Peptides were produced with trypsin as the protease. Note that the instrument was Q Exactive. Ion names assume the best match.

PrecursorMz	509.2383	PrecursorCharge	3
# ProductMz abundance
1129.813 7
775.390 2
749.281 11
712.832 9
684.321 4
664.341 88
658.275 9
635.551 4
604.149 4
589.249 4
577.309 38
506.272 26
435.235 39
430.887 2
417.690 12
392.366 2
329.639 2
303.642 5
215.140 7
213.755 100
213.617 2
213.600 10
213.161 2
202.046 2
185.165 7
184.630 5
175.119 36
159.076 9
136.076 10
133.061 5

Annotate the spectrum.
- 175.119: y(1)
- 435.235: y(3)
- 506.272: y(4)
- 577.309: y(5)
- 664.341: y(6)
- 684.321: y(11)(2+)
- 712.832: y(12)(2+)
- 159.076: b(2)
- 589.249: b(5)
- 749.281: b(6)
- 136.076: Y immonium

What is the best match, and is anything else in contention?
TGNRC[Carbamidomethyl]C[Carbamidomethyl]ISAAPYR
How sure: near certain
Alternatives: n/a

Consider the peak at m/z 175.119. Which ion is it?
The peak at m/z 175.119 is assigned to y(1), which represents the last residue (R), charge 1+.

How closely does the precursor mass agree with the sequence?
The calculated value is m/z 509.2381, and the resulting error is +0.3 ppm.

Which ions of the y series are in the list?
y1, y3, y4, y5, y6, y11 and y12.